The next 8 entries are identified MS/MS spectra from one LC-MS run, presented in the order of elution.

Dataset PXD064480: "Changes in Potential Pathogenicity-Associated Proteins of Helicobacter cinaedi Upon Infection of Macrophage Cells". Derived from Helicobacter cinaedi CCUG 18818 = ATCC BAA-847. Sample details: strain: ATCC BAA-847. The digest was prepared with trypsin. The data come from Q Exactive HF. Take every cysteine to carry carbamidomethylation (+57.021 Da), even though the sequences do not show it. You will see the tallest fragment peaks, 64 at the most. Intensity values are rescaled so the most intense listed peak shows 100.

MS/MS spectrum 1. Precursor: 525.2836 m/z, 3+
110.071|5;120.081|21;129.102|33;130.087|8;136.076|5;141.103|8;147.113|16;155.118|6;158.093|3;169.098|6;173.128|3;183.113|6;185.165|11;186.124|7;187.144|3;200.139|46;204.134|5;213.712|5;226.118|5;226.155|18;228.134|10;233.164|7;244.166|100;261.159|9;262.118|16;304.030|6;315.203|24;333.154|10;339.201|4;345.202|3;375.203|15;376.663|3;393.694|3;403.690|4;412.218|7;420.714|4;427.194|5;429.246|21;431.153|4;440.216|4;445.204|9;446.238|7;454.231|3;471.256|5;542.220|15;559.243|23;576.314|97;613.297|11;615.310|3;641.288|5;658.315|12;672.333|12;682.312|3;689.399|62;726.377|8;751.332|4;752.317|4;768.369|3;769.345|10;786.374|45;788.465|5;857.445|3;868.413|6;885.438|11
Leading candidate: NIKDGSGNVIFNAPK [0.99]
Peak annotations: 120.081 is imm F, 129.102 is y1-H2O, 130.087 is y1-NH3, 141.103 is int AP-CO, 147.113 is y1, 169.098 is int AP, 200.139 is a2, 226.155 is y2-H2O, 228.134 is b2, 233.164 is int IF-CO, 244.166 is y2, 261.159 is int IF, 262.118 is int FN, 315.203 is y3, 333.154 is int FNA, 339.201 is b3-NH3, 345.202 is y6^2, 375.203 is int IFN, 393.694 is b8^2, 412.218 is y4-NH3, 429.246 is y4, 446.238 is int IFNA, 454.231 is b4-NH3, 471.256 is b4, 576.314 is y5, 615.310 is b6, 672.333 is b7, 689.399 is y6, 768.369 is b8-H2O, 769.345 is b8-NH3, 786.374 is b8, 788.465 is y7, 857.445 is a9, 868.413 is b9-NH3, 885.438 is b9

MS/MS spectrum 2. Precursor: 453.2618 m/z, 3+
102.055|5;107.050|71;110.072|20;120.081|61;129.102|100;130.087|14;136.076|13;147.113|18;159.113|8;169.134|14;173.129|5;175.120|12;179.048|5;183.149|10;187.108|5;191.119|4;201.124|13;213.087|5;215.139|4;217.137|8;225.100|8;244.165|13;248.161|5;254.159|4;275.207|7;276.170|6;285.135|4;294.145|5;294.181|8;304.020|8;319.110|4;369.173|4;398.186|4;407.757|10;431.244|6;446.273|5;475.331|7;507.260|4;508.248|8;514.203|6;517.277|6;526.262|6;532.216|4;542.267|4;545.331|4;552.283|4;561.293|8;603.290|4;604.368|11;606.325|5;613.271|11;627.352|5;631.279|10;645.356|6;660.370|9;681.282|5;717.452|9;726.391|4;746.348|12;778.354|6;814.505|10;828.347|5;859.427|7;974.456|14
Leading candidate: QNLSTPLESLKK [0.99]
Peak annotations: 102.055 is imm E, 129.102 is y1-H2O, 130.087 is y1-NH3, 147.113 is y1, 225.100 is b2-H2O, 275.207 is y2, 407.757 is y7^2, 475.331 is y4, 526.262 is b5-H2O, 604.368 is y5, 717.452 is y6, 814.505 is y7

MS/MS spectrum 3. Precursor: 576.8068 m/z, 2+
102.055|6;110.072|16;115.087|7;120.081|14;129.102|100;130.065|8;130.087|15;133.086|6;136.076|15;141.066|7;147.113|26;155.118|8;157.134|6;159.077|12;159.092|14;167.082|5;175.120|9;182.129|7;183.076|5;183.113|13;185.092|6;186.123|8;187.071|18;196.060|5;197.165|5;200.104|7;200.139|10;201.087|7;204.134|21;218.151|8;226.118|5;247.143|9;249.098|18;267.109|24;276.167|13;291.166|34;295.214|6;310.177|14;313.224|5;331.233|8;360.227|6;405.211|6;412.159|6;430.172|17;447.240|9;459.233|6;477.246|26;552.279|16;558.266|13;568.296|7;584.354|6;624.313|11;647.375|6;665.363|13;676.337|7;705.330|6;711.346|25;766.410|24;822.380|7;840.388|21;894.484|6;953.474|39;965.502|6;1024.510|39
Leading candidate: KALESFWSGK [0.99]
Peak annotations: 102.055 is imm E, 120.081 is imm F, 129.102 is y1-H2O, 130.087 is y1-NH3, 147.113 is y1, 159.092 is imm W, 182.129 is b2-H2O, 183.113 is b2-NH3, 186.123 is y2-H2O, 200.139 is b2, 204.134 is y2, 291.166 is y3, 295.214 is b3-H2O, 313.224 is b3, 459.233 is y4-H2O, 477.246 is y4, 568.296 is precursor-NH3^2, 624.313 is y5, 711.346 is y6, 822.380 is y7-H2O, 840.388 is y7, 953.474 is y8, 1024.510 is y9
Probable co-eluting peptide: GEAQTLFETR (2+), giving 175.120 is y1, 187.071 is b2, 276.167 is y2, 405.211 is y3, 552.279 is y4, 665.363 is y5, 766.410 is y6, 965.502 is y8

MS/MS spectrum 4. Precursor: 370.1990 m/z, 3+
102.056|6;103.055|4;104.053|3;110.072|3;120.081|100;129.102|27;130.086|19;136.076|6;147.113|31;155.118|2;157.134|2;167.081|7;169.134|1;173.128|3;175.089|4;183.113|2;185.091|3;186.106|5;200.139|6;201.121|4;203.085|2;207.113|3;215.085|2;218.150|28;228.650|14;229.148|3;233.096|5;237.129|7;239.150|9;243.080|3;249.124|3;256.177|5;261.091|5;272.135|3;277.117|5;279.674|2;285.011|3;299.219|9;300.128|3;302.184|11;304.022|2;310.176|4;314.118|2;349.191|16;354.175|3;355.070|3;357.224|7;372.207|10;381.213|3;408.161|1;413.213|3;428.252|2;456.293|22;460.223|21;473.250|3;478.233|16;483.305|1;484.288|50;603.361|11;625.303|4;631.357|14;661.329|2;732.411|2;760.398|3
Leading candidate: VRDLFEMAK [0.99]
Peak annotations: 102.056 is imm E, 104.053 is imm M, 120.081 is b2-NH3^2, 129.102 is y1-H2O, 130.086 is y1-NH3, 147.113 is y1, 175.089 is int MA-CO, 186.106 is b3^2, 200.139 is y2-H2O, 201.121 is y2-NH3, 203.085 is int MA, 218.150 is y2, 233.096 is int EM-CO, 239.150 is b2-NH3, 243.080 is int EM-H2O, 249.124 is int FE-CO, 256.177 is b2, 261.091 is int EM, 272.135 is int RD, 277.117 is int FE, 349.191 is y3, 354.175 is b3-NH3, 408.161 is int FEM, 456.293 is a4, 460.223 is y4-H2O, 478.233 is y4, 484.288 is b4, 603.361 is a5, 625.303 is y5, 631.357 is b5, 760.398 is b6

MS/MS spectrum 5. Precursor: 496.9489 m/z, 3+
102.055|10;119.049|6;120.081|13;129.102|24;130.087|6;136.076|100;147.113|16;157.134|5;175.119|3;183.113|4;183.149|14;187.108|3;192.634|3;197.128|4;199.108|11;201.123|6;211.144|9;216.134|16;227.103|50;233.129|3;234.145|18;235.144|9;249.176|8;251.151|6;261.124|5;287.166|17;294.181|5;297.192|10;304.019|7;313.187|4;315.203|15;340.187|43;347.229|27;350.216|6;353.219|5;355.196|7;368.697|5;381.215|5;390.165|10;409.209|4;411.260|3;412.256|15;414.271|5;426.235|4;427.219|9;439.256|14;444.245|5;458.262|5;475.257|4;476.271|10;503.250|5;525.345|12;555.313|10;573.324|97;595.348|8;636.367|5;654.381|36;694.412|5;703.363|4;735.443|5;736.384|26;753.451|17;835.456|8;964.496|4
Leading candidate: SKVPIEVYPEISK [0.99]
Peak annotations: 102.055 is imm E, 129.102 is y1-H2O, 130.087 is y1-NH3, 136.076 is imm Y, 147.113 is y1, 183.113 is int IS-H2O, 183.149 is int PI-CO, 197.128 is int VP, 199.108 is b2-NH3, 201.123 is int IS, 211.144 is int PI, 216.134 is b2, 227.103 is int PE, 233.129 is int YP-CO, 234.145 is y2, 261.124 is int YP, 287.166 is y5^2, 297.192 is b3-H2O, 315.203 is b3, 340.187 is int PIE, 347.229 is y3, 368.697 is y6^2, 390.165 is int YPE, 412.256 is b4, 427.219 is int PEIS, 439.256 is int VPIE, 458.262 is y4-H2O, 476.271 is y4, 503.250 is int YPEI, 525.345 is b5, 555.313 is y5-H2O, 573.324 is y5, 636.367 is b6-H2O, 654.381 is b6, 735.443 is b7-H2O, 736.384 is y6, 753.451 is b7, 835.456 is y7, 964.496 is y8

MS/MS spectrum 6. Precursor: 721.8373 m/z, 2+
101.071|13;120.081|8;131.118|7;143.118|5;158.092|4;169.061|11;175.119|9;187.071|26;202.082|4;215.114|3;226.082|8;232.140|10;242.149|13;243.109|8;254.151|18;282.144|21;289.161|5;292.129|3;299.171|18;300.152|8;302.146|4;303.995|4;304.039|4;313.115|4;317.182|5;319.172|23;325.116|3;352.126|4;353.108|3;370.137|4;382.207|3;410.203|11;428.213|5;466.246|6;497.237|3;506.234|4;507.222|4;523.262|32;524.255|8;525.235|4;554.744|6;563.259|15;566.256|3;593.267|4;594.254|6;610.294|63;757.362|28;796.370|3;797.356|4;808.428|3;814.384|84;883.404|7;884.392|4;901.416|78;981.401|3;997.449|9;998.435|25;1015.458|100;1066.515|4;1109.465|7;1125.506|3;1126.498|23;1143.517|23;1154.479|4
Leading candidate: EGLQNSGFSGFSGR [0.99]
Peak annotations: 101.071 is imm Q, 120.081 is imm F, 158.092 is y1-NH3, 169.061 is b2-H2O, 175.119 is y1, 187.071 is b2, 202.082 is int NS, 215.114 is y2-NH3, 232.140 is y2, 242.149 is int LQ, 243.109 is int QN, 282.144 is b3-H2O, 292.129 is int SGF, 299.171 is int GLQ, 300.152 is b3, 302.146 is y3-NH3, 319.172 is y3, 410.203 is b4-H2O, 428.213 is b4, 506.234 is y5-NH3, 523.262 is y5, 525.235 is b5-NH3, 563.259 is y11-H2O^2, 593.267 is y6-NH3, 610.294 is y6, 757.362 is y7, 796.370 is y8-H2O, 797.356 is y8-NH3, 814.384 is y8, 883.404 is y9-H2O, 884.392 is y9-NH3, 901.416 is y9, 997.449 is y10-H2O, 998.435 is y10-NH3, 1015.458 is y10, 1125.506 is y11-H2O, 1126.498 is y11-NH3, 1143.517 is y11

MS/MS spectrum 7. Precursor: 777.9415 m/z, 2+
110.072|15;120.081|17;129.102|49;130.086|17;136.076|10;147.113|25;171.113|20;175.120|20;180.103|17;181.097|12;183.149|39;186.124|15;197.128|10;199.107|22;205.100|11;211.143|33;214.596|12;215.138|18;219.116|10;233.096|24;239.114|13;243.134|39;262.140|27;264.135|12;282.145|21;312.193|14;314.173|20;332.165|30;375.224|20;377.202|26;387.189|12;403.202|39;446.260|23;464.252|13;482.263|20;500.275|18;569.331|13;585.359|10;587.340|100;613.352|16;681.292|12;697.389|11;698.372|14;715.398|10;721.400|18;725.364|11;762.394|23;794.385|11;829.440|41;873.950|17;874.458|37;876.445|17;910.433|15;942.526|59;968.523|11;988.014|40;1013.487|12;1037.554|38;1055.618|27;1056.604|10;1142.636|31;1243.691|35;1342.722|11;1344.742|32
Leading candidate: LPTTSLLNQPLTEK [0.99]
Peak annotations: 129.102 is y1-H2O, 130.086 is y1-NH3, 147.113 is y1, 171.113 is int PT-CO, 181.097 is int PT-H2O, 183.149 is a2, 197.128 is int LT-H2O, 199.107 is int PT, 211.143 is b2, 215.138 is int LT, 312.193 is b3, 377.202 is y3, 387.189 is int PTTS, 482.263 is b5-H2O, 500.275 is b5, 569.331 is y5-H2O, 585.359 is a6, 587.340 is y5, 613.352 is b6, 697.389 is y6-H2O, 698.372 is y6-NH3, 715.398 is y6, 721.400 is y13^2, 829.440 is y7, 942.526 is y8, 1055.618 is y9, 1142.636 is y10, 1243.691 is y11, 1344.742 is y12

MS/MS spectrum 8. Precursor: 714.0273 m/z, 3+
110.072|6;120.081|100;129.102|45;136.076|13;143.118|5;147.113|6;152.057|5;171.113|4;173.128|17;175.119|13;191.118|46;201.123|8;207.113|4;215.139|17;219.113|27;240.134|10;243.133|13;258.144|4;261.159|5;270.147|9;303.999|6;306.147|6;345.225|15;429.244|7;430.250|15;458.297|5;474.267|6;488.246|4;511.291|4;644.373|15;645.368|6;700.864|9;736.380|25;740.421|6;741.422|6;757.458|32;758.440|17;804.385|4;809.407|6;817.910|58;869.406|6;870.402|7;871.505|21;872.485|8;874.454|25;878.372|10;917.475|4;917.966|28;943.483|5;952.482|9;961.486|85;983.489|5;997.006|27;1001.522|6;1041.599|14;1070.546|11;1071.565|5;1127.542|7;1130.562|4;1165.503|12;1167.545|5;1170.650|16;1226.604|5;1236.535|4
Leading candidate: FASSLYANREEDLGIEGLR [0.99]
Peak annotations: 120.081 is imm F, 136.076 is imm Y, 143.118 is int LG-CO, 171.113 is int LG, 173.128 is int SL-CO, 175.119 is y1, 191.118 is a2, 201.123 is int SL, 215.139 is int IE-CO, 219.113 is b2, 243.133 is int IE, 306.147 is b3, 345.225 is y3, 474.267 is y4, 488.246 is b5-H2O, 644.373 is y6, 700.864 is y12^2, 736.380 is y13^2, 757.458 is y7, 817.910 is y14^2, 872.485 is y8, 874.454 is y15^2, 917.966 is y16^2, 952.482 is y17-H2O^2, 961.486 is y17^2, 983.489 is b18^2, 997.006 is y18^2, 1001.522 is y9, 1130.562 is y10